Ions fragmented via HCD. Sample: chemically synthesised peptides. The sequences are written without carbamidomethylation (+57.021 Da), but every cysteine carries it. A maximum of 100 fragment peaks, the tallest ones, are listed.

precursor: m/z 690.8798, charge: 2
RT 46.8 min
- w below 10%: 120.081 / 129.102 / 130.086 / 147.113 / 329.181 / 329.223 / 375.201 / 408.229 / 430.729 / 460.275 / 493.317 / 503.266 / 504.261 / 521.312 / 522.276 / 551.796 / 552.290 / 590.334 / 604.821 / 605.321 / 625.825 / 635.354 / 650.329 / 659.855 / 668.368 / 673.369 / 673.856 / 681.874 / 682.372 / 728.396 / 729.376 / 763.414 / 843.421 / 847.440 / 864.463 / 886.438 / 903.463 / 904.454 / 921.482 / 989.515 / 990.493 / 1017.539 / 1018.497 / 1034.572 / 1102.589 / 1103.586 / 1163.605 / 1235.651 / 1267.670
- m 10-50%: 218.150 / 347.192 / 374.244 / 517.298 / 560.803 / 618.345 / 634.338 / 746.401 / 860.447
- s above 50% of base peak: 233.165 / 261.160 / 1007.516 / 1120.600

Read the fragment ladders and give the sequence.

Precursor m/z = 690.8798, charge = 2+, neutral mass = 1379.745 Da.

y series, C-terminal residue first, counted from water plus a proton (19.018):
y1 147.113: +128.095 = K
y2 218.150: +71.037 = A
y3 347.192: +129.042 = E
y4 460.275: +113.083 = L/I
y5 517.298: +57.023 = G
y6 618.345: +101.047 = T
y7 746.401: +128.056 = Q
y8 860.447: +114.046 = N
y9 1007.516: +147.069 = F
y10 1120.600: +113.084 = L/I
y11 1267.670: +147.070 = F
Remainder from the last y ion to MH+: 113.08 = L/I

b-ion series, N-terminus onward, starting at 1.007 (a proton):
b2 261.160: +260.153 = a mass that would fit F + L/I
b3 374.244: +113.084 = L/I
b4 521.312: +147.068 = F
b5 635.354: +114.042 = N
b6 763.414: +128.060 = Q
b7 864.463: +101.049 = T
b8 921.482: +57.019 = G
b9 1034.572: +113.090 = L/I
b10 1163.605: +129.033 = E
End of the b ladder to MH+ - H2O: 199.14 = a mass that would fit A + K

The peptide matched here is IFIFNQTGIEAK; its mass is calculated as 1379.745 Da. Note that the steps do not separate L from I.

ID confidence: 99%
Explained peaks: Imm-F (120.081) | y1-H2O (129.102) | y1-NH3 (130.086) | y1 (147.113) | y2 (218.150) | a2 (233.165) | b2 (261.160) | y3-H2O (329.181) | y3 (347.192) | b3 (374.244) | int. IFN (375.201) | int. FIF (408.229) | y8++ (430.729) | y4 (460.275) | a4 (493.317) | y9++ (504.261) | y5 (517.298) | b4 (521.312) | y10-H2O++ (551.796) | y10-NH3++ (552.290) | y10++ (560.803) | y6 (618.345) | y11-NH3++ (625.825) | y11++ (634.338) | b5 (635.354) | prec-H2O++ (681.874) | prec-NH3++ (682.372) | y7-H2O (728.396) | y7-NH3 (729.376) | y7 (746.401) | b6 (763.414) | y8-NH3 (843.421) | b7-NH3 (847.440) | y8 (860.447) | b7 (864.463) | b8-H2O (903.463) | b8-NH3 (904.454) | b8 (921.482) | y9-NH3 (990.493) | y9 (1007.516) | b9-NH3 (1017.539) | b9 (1034.572) | y10-H2O (1102.589) | y10 (1120.600) | b10 (1163.605) | y11 (1267.670)